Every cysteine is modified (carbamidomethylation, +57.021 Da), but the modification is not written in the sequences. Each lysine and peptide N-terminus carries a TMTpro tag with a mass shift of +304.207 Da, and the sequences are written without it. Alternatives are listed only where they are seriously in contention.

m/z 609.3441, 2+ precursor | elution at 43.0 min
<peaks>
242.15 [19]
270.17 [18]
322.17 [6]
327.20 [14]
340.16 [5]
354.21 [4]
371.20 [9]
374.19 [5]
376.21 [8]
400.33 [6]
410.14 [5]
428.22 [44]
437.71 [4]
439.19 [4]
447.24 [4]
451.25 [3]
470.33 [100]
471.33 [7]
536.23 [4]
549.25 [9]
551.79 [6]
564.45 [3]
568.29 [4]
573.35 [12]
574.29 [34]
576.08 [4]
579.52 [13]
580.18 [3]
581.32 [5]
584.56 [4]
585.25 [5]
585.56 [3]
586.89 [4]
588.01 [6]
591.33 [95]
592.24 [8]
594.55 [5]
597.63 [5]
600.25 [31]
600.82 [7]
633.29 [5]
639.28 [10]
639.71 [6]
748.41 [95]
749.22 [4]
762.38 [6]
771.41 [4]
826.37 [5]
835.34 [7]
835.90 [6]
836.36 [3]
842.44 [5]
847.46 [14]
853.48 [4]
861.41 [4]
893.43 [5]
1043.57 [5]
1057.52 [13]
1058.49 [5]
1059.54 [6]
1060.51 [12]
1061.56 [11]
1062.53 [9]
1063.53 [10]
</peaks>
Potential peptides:
1. AAGEDVPVR 99%
Modified residues: only the fixed ones
Formula: C46[13C]7H89N13[15N]2O17
Calculated mass: 1216.6736 Da
Mass error: +0.0 ppm
Intensity explained: 39%
Cleavages seen: 6 of 8
Order not shown by the fragments: G3-E4, P7-V8
Assignments:
371.20 → y3
470.33 → y4
585.25 → y5
771.41 → y7
842.44 → y8
376.21 → b1
447.24 → b2
633.29 → b4
748.41 → b5
847.46 → b6
1043.57 → b8
354.21 → y3-NH3
568.29 → y5-NH3
600.25 → precursor-H2O^2+
471.33 → y4 iso1
749.22 → b5 iso1

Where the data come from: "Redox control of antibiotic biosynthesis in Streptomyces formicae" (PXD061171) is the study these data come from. Organism(s): Streptomyces formicae. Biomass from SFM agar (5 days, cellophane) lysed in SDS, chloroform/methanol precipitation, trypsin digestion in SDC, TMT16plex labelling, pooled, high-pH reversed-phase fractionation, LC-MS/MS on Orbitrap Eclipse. Experimental condition: material: whole-cell biomass; medium: SFM agar; time: 5 days growth. The proteins were cleaved with trypsin. Fragmentation: CID; instrument: Orbitrap Eclipse. Expect fragment mass errors of up to 0.5 m/z.